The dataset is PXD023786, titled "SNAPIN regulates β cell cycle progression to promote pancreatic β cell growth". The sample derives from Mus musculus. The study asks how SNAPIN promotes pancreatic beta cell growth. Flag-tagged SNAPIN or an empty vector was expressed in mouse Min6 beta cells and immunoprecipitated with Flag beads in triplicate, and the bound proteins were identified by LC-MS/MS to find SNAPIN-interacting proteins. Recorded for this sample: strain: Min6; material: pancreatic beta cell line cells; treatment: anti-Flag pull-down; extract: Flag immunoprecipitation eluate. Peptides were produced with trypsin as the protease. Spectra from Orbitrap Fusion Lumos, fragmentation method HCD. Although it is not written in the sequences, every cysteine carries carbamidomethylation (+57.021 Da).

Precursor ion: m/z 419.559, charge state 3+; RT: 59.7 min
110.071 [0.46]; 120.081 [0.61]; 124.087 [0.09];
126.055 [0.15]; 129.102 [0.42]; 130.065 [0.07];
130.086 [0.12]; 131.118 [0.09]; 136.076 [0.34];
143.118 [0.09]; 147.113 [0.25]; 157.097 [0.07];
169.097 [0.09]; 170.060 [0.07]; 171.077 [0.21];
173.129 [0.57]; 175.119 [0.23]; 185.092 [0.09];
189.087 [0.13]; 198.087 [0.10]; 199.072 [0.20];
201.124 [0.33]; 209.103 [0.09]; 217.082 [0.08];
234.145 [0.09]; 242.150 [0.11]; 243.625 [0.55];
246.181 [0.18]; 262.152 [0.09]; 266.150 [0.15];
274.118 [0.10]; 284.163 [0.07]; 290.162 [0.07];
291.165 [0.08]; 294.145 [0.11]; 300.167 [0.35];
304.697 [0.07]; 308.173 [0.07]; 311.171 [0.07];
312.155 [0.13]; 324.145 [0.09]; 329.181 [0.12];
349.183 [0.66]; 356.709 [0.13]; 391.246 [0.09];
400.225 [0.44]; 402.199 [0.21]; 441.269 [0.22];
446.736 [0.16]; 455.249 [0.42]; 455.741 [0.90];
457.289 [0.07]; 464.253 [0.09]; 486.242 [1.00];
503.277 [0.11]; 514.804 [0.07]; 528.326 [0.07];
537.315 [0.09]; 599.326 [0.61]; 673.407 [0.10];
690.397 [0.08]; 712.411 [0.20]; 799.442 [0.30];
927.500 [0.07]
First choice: ESLQSLLHSSR, probability 99%
Formula: C52H89N17O19; Theoretical neutral mass: 1255.6521 Da; Explained intensity: 61%; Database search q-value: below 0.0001; Taxon: Mus musculus; Measured neutral mass: 1255.655 Da
Ions assigned:
110.071 [0.46] "immonium H"; 120.081 [0.61] "?"; 124.087 [0.09] "?";
126.055 [0.15] "?"; 129.102 [0.42] "?"; 130.065 [0.07] "?";
130.086 [0.12] "?"; 131.118 [0.09] "?"; 136.076 [0.34] "?";
143.118 [0.09] "?"; 147.113 [0.25] "?"; 157.097 [0.07] "?";
169.097 [0.09] "?"; 170.060 [0.07] "?"; 171.077 [0.21] "?";
173.129 [0.57] "internal SL-CO"; 175.119 [0.23] "y1"; 185.092 [0.09] "?";
189.087 [0.13] "a2"; 198.087 [0.10] "?"; 199.072 [0.20] "b2-H2O";
201.124 [0.33] "internal SL"; 209.103 [0.09] "?"; 217.082 [0.08] "b2";
234.145 [0.09] "?"; 242.150 [0.11] "internal LQ"; 243.625 [0.55] "y4²⁺";
246.181 [0.18] "?"; 262.152 [0.09] "y2"; 266.150 [0.15] "?";
274.118 [0.10] "?"; 284.163 [0.07] "?"; 290.162 [0.07] "?";
291.165 [0.08] "y5-H2O²⁺"; 294.145 [0.11] "?"; 300.167 [0.35] "y5²⁺";
304.697 [0.07] "?"; 308.173 [0.07] "?"; 311.171 [0.07] "internal SLQ-H2O";
312.155 [0.13] "b3-H2O"; 324.145 [0.09] "?"; 329.181 [0.12] "internal SLQ";
349.183 [0.66] "y3"; 356.709 [0.13] "y6²⁺"; 391.246 [0.09] "?";
400.225 [0.44] "y7²⁺"; 402.199 [0.21] "?"; 441.269 [0.22] "?";
446.736 [0.16] "?"; 455.249 [0.42] "y8-H2O²⁺"; 455.741 [0.90] "y8-NH3²⁺";
457.289 [0.07] "?"; 464.253 [0.09] "y8²⁺"; 486.242 [1.00] "y4";
503.277 [0.11] "?"; 514.804 [0.07] "?"; 528.326 [0.07] "?";
537.315 [0.09] "?"; 599.326 [0.61] "y5"; 673.407 [0.10] "?";
690.397 [0.08] "?"; 712.411 [0.20] "y6"; 799.442 [0.30] "y7";
927.500 [0.07] "y8"